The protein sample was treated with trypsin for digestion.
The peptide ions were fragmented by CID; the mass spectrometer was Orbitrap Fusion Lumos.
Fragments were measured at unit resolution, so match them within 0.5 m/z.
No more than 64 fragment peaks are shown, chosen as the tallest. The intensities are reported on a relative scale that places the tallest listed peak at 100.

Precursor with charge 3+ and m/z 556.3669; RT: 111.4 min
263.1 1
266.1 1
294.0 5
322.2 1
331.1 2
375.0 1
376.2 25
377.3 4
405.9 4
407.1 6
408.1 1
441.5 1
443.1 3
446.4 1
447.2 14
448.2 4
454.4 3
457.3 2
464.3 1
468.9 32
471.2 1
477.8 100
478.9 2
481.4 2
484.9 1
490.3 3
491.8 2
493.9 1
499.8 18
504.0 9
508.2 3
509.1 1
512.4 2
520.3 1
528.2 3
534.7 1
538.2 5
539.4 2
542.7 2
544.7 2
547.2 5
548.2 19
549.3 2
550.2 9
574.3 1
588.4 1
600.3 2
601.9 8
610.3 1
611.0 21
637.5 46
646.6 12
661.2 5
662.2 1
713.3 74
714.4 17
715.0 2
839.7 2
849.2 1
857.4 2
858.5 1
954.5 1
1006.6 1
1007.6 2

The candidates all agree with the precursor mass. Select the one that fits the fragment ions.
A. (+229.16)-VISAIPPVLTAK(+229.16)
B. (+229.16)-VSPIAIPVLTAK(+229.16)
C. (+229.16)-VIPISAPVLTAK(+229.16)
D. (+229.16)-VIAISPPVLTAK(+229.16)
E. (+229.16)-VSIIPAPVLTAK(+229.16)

A
Matched fragment ions of the b and y series: 12 for A, 7 for B, 10 for C, 10 for D and 8 for E.

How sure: 0.99
Assignments:
- y4(2+), 331.1
- y1, 376.2
- y1 13C, 377.3
- y2, 447.2
- y2 13C, 448.2
- b7(2+), 454.4
- y7-18(2+), 468.9
- y7(2+), 477.8
- b8(2+), 504.0
- y3, 548.2
- y3 13C, 549.3
- p-18(3+), 550.2
- b10-18(2+), 601.9
- b10(2+), 611.0
- b11-18(2+), 637.5
- b11(2+), 646.6
- b5, 713.3
- b5 13C, 714.4
- y6, 857.4
- y6 13C, 858.5